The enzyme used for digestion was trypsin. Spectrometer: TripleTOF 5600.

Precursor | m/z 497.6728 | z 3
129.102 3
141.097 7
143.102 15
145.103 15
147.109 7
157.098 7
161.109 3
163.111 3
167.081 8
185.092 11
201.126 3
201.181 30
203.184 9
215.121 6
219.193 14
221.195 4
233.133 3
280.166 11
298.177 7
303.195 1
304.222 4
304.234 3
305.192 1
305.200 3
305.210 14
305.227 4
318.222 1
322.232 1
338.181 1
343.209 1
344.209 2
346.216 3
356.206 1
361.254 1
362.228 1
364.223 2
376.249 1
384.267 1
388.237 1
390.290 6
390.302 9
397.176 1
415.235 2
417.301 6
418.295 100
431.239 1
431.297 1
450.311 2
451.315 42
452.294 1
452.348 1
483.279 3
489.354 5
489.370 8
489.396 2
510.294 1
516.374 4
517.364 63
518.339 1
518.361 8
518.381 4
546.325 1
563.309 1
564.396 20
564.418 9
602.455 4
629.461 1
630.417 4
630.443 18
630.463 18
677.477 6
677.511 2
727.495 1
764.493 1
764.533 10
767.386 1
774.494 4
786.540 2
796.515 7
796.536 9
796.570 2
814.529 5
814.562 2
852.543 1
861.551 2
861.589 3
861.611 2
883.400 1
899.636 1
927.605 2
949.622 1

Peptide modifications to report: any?
Yes, it bears an iTRAQ 8-plex tag on the N-terminus and an iTRAQ 8-plex tag on K8.

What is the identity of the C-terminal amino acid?
That is lysine (K).

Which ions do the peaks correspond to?
m/z 157.098: int(PS-CO)
m/z 167.081: int(PS-H2O)
m/z 185.092: int(PS)
m/z 305.210: cleaved tag
m/z 390.302: a1
m/z 418.295: b1
m/z 431.297: y5²⁺
m/z 451.315: y1
m/z 489.370: a2
m/z 517.364: b2
m/z 564.396: y2
m/z 602.455: a3
m/z 630.443: b3
m/z 677.477: y3
m/z 727.495: b4
m/z 764.533: y4
m/z 796.515: b5-H2O
m/z 814.529: b5
m/z 861.551: y5
m/z 927.605: b6

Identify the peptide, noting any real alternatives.
[iTRAQ8plex]-LVLPSLLK[iTRAQ8plex] 99%